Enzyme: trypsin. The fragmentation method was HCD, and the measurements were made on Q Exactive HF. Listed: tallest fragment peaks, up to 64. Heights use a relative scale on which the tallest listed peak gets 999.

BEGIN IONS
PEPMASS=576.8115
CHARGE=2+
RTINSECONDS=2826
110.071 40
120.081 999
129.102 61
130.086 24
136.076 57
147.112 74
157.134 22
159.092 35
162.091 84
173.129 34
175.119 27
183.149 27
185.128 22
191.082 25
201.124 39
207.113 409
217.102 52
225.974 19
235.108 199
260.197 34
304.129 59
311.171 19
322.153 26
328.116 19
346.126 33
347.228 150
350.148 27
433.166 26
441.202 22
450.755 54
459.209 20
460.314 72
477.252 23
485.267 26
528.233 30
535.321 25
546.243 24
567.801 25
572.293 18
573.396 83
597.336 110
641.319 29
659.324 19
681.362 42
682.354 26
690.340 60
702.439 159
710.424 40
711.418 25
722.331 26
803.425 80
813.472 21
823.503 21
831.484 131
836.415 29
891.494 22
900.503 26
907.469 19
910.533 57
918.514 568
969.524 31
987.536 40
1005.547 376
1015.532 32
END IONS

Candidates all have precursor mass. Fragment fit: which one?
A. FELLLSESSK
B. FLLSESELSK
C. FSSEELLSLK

Option C. Matched b and y ions by option: 2 for A, 3 for B and 10 for C.

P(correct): 99%
Interpreted peaks:
Imm-F 120.08
y1-H2O 129.10
y1-NH3 130.09
y1 147.11
int(LS-CO) 173.13
int(LS) 201.12
a2 207.11
b2 235.11
y2 260.20
b3-H2O 304.13
int(SEE-H2O) 328.12
int(SEE) 346.13
y3 347.23
b4-H2O 433.17
y8-H2O^2 450.76
int(SEEL) 459.21
y4 460.31
parent-H2O^2 567.80
y5 573.40
y6 702.44
y7-H2O 813.47
y7 831.48
y8-H2O 900.50
y8 918.51
y9-H2O 987.54
y9 1005.55
Probably mixed in: AAVSILPEVPR [z=2] - y1 175.12, y5 597.34, y6 710.42, y7 823.50, y8 910.53